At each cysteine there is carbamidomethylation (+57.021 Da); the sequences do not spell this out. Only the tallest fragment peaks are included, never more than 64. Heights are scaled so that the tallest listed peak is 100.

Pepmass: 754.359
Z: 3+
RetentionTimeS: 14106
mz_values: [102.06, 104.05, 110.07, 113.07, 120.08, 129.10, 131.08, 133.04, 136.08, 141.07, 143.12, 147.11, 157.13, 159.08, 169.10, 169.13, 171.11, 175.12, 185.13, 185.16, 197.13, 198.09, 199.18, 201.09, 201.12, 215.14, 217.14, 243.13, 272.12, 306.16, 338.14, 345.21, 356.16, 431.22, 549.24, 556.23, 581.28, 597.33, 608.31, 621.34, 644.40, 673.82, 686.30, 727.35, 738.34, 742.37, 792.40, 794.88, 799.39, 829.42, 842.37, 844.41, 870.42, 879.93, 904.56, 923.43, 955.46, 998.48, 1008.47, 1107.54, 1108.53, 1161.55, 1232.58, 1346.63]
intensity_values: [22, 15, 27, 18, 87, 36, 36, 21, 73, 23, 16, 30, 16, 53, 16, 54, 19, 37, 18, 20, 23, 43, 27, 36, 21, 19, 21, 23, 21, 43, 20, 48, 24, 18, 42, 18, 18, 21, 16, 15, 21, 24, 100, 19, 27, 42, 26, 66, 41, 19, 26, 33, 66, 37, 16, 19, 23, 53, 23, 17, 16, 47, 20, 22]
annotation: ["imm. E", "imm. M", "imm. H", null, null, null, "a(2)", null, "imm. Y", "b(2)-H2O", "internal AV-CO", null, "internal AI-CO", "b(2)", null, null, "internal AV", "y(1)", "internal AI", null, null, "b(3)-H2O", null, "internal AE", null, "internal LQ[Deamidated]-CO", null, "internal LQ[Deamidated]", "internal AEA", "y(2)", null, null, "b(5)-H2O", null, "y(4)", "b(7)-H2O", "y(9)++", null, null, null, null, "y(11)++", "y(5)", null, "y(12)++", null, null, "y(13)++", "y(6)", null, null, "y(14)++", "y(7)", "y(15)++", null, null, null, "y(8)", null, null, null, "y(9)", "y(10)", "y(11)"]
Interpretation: GTGSAEAVLQ[Deamidated]NAYQAIHNEMR - confident
Mods: deamidation on Q10 | Formula: C94H149N29O34S | Share of listed intensity explained: 60% | Organism: Homo sapiens | Measured neutral mass: 2260.055 Da | Order not fixed by the main ion series: G1-T2, G3-E6, N18-E19

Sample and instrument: The sample was sourced from Homo sapiens. Sample details: material: ejaculated spermatozoa. Protein cleavage by trypsin. Ion dissociation was performed by HCD.